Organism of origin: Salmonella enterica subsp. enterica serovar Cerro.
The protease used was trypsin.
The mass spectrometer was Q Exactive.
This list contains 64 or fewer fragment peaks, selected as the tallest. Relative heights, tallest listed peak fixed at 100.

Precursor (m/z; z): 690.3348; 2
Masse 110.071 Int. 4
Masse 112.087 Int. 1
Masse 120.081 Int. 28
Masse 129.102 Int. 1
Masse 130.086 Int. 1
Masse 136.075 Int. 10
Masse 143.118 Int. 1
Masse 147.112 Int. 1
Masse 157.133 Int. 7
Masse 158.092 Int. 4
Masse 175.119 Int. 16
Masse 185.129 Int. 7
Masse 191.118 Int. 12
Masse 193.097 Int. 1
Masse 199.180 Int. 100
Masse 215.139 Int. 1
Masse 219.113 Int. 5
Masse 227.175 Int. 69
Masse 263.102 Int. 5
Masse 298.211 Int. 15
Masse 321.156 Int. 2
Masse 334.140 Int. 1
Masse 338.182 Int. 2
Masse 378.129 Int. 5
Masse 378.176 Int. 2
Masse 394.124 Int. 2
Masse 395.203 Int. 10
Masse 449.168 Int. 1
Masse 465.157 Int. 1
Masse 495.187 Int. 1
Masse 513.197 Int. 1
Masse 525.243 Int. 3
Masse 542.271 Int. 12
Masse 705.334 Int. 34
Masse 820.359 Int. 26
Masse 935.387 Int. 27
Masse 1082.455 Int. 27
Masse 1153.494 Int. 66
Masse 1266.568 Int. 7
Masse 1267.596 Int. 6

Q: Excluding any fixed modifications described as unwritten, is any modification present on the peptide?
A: No modifications to list.

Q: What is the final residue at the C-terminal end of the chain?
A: Arginine (R)

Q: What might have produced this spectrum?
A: ILAFDDYFGYR
ID confidence: very strong, 99%

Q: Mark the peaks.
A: {"175.12": "y1", "338.18": "y2", "395.20": "y3", "542.27": "y4", "705.33": "y5", "820.36": "y6", "935.39": "y7", "1082.46": "y8", "1153.49": "y9", "1266.57": "y10", "227.18": "b2", "298.21": "b3", "158.09": "y1-17", "321.16": "y2-17", "378.18": "y3-17", "525.24": "y4-17", "199.18": "a2", "157.13": "internal-LA-28", "185.13": "internal-LA", "191.12": "internal-AF-28", "219.11": "internal-AF", "263.10": "internal-FD", "334.14": "internal-AFD", "378.13": "internal-FDD", "394.12": "internal-DDY", "449.17": "internal-AFDD", "112.09": "immonium R-17", "120.08": "immonium F", "136.08": "immonium Y"}

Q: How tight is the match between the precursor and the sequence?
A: Using the theoretical m/z of 690.3352, one obtains an error of -0.5 ppm.